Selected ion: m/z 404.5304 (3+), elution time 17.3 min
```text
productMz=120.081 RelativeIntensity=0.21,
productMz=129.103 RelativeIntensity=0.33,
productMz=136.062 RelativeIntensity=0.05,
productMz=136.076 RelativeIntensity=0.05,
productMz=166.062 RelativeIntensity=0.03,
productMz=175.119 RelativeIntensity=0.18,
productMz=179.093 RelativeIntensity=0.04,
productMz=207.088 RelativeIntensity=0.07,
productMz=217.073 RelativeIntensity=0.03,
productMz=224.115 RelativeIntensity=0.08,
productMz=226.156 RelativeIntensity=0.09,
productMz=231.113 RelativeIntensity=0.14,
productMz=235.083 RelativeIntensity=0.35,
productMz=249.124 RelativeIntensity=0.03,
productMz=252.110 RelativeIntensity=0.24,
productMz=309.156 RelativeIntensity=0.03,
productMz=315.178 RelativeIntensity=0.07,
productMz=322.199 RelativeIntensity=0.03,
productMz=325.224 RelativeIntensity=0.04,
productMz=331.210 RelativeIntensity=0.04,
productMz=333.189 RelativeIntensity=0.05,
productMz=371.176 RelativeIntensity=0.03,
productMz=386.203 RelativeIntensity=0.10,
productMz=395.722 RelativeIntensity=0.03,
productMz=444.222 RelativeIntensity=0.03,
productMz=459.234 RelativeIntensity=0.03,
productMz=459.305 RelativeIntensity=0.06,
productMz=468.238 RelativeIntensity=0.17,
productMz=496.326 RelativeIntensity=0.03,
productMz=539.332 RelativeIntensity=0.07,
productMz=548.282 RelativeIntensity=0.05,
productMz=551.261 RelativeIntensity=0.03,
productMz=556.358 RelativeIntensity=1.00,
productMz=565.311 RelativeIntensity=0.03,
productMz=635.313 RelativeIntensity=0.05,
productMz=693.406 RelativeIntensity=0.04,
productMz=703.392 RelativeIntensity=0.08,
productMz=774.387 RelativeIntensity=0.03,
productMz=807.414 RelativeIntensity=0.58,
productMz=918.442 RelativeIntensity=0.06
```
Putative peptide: EFGSRSSQASR
Reliability: 99%
Elemental formula: C48H78N18O19; Calculated mass: 1210.5691 Da; Precursor mass error: +0.3 ppm; Matched intensity: 21%; Bond coverage: 5 of 10; From protein: General transcription and DNA repair factor IIH helicase/translocase subunit XPB (ERCC3, P19447); Precursor neutral mass: 1210.569 Da; Order not shown by the fragments: E1-F2, G3-R5, S7-Q8, A9-S10
Interpreted peaks: [(120.081, "imm(F)"), (175.119, "y1"), (249.124, "a2"), (309.156, "y6-H2O^2"), (315.178, "y3-H2O"), (333.189, "y3"), (444.222, "y4-NH3"), (459.234, "y9-H2O^2"), (468.238, "y9^2"), (548.282, "y5"), (635.313, "y6"), (774.387, "y7-NH3"), (918.442, "y9-NH3")]

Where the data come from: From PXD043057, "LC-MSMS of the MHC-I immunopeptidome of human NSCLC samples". The sample was obtained from Homo sapiens. The workflow contained no protease digestion step. The spectra were recorded on orbitrap.